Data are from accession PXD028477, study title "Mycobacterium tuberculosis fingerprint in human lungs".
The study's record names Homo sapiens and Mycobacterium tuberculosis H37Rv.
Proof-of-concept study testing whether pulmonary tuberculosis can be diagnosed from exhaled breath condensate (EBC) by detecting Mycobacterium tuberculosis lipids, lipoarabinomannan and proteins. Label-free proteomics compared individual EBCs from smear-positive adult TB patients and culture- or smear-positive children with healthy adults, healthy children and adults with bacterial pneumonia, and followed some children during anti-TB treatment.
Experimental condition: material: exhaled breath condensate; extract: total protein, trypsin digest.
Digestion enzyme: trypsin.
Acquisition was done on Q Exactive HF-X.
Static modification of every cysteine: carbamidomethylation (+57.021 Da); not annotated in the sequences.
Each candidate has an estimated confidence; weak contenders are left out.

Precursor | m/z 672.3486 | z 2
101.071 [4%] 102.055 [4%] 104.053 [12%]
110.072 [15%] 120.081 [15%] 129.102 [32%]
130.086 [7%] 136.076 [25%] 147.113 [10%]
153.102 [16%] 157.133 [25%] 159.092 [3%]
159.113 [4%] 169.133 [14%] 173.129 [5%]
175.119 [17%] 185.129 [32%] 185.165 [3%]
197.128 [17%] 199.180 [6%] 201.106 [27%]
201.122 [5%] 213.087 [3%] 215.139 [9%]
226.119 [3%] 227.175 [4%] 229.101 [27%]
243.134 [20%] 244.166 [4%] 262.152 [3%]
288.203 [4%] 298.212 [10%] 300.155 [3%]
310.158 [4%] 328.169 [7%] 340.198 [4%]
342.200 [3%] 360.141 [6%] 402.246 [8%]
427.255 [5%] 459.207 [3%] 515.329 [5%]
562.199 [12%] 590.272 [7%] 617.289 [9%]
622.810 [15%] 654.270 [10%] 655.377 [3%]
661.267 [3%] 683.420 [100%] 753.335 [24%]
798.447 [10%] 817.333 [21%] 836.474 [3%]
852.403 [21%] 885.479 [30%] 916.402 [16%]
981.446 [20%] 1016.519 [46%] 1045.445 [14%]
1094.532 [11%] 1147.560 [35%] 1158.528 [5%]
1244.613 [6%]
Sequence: VPMMSDPQAVLR
Certainty: 90%
Alternatives: none in contention
PTMs: none
Chemical formula: C57H98N16O17S2
Calculated mass: 1342.6737 Da
Precursor error: +6.6 ppm
Backbone bonds with an ion: 8 of 11
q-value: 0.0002
Protein: Pigment epithelium-derived factor (SERPINF1, Q95121)
Residues: 239-250
Order not fixed by the main ion series: P7-V10
Ion assignments:
Q immonium	101.071
M immonium	104.053
a2	169.133
y1	175.119
b2	197.128
y2	288.203
b3-18	310.158
b3	328.169
internal PMM	360.141
b4	459.207
internal PMMSD	562.199
y11^2	622.810
b6	661.267
y6	683.420
y7	798.447
y8	885.479
y9	1016.519
y10	1147.560
y11	1244.613